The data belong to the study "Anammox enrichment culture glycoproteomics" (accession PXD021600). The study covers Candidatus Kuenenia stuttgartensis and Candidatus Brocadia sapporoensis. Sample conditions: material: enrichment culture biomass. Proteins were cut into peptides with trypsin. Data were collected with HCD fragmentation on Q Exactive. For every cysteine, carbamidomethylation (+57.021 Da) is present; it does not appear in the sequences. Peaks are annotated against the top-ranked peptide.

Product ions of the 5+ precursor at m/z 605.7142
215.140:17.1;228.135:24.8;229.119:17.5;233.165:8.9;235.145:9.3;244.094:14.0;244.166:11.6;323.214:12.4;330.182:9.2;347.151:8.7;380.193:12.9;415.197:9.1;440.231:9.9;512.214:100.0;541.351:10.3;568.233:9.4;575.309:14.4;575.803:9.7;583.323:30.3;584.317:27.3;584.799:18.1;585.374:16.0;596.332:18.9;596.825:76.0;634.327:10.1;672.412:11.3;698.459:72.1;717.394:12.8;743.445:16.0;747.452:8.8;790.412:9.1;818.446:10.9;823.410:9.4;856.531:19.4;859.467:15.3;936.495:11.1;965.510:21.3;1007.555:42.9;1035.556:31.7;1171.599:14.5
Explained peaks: 717.39: b6-H2O+; 215.14: a2+
Top candidate: ELLEHILTDEEKHANDLEEHLQQIK (tentative, 60%)